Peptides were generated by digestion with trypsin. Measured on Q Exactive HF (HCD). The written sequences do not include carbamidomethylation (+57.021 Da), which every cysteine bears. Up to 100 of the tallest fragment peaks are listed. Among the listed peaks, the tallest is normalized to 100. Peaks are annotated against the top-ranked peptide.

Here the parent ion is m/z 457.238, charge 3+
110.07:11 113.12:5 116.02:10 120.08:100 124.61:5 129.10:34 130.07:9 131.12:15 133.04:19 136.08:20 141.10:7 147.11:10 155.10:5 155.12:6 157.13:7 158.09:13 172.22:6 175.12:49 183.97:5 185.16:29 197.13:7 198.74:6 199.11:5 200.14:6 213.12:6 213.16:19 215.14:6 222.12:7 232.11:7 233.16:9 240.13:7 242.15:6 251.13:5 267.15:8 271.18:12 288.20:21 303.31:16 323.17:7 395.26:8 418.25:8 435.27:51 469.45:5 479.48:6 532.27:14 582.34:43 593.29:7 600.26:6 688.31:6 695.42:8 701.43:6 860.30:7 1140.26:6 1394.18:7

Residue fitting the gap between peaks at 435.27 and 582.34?
The distance between the peaks is 147.07, which fits the residue mass of phenylalanine (F), 147.07.

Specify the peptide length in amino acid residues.
It contains 10 residues.

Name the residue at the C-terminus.
R = arginine.

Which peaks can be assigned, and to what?
120.08 b2-H2O++ | 133.04 Imm-C(cam) | 158.09 y1-NH3 | 175.12 y1 | 240.13 b2-NH3 | 271.18 y2-NH3 | 288.20 y2 | 418.25 y3-NH3 | 435.27 y3 | 582.34 y4 | 695.42 y5

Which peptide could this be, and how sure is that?
KQEECLFFLR
Estimated confidence: 99%
Could also be: n/a